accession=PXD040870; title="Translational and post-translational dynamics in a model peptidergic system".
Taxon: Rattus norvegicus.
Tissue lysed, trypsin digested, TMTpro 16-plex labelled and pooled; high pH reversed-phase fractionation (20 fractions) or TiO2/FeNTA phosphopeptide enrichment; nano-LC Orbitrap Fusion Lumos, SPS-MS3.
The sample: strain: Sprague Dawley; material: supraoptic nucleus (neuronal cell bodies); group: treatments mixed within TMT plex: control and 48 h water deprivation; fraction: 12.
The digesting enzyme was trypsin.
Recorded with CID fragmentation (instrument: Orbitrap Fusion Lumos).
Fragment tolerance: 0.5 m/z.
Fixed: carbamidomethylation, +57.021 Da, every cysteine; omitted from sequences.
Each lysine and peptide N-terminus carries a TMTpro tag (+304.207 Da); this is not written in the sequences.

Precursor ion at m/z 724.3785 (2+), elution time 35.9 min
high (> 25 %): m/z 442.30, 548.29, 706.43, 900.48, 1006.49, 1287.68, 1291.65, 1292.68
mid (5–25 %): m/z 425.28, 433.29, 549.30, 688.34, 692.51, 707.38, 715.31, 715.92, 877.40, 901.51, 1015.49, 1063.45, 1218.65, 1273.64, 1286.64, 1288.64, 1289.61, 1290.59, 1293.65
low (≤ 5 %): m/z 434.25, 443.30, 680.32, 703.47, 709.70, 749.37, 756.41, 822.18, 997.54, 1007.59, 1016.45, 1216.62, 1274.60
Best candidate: QDGSGQEGPLR (confidence 99%)
Precursor mass error: +2.5 ppm | Explained intensity: 60% | Bonds covered: 8 of 10 | Organism: Rattus norvegicus | Precursor neutral mass: 1446.742 Da
What each peak is:
442.30,y4
756.41,y7
900.48,y9
1015.49,y10
433.29,b1
548.29,b2
692.51,b4
749.37,b5
877.40,b6
1006.49,b7
1063.45,b8
1273.64,b10
425.28,y4-17
997.54,y10-18
715.31,parent-18^2+
434.25,b1 iso1
443.30,y4 iso1
549.30,b2 iso1
901.51,y9 iso1
1007.59,b7 iso1
1016.45,y10 iso1
1274.60,b10 iso1